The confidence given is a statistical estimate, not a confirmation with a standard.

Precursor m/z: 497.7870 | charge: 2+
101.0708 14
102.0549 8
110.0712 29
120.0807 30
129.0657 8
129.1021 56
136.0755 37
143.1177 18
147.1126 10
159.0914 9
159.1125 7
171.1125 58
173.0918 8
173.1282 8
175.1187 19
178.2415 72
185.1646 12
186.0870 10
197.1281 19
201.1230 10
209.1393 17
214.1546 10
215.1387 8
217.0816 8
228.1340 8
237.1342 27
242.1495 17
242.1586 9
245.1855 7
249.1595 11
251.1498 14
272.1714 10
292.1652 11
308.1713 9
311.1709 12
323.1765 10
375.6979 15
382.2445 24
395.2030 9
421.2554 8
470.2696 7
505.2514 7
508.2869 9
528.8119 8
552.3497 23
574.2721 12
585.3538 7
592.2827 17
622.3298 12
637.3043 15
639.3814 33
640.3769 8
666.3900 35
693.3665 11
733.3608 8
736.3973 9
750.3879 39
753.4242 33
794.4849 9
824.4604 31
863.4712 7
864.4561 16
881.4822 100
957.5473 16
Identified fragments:
101.07,internal GA-28
110.07,Imm-H
129.07,internal GA
143.12,a2
171.11,b2
186.09,internal AN
214.15,a3
242.15,b3
245.19,y2
251.15,internal LH
308.17,internal GLH
375.70,b8^2+
382.24,y3
395.20,internal SGLH
421.26,internal GLHI
552.35,y5
639.38,y6
733.36,b8-17
736.40,y7-17
750.39,b8
753.42,y7
824.46,y8
863.47,b9
864.46,y9-17
881.48,y9
Match: LGANSGLHII
Match probability: 0.99
Other candidates: n/a
Modifications: none; Elemental formula: C44H75N13O13; Monoisotopic mass: 993.5607 Da; Share of listed intensity explained: 47%; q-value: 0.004; Source protein: Vesicle-fusing ATPase (NSF, P46459); Residues: 316-325; Species: Homo sapiens; Residues whose order the peaks leave open: G6-L7

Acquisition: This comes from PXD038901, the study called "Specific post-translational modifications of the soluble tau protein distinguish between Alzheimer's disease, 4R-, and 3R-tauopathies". This one is from Homo sapiens. Sarkosyl fractionation of cortex; soluble tau immunoprecipitated (HJ8.7), insoluble pellet urea-solubilised; trypsin digestion; nanoLC C18, Orbitrap Fusion Lumos, DDA HCD for PTMs and SureQuant PRM with AQUA peptides for isoforms. Recorded for this sample: material: post mortem brain cortex. The digest was prepared with trypsin. Spectra were recorded on Orbitrap Fusion Lumos using HCD fragmentation.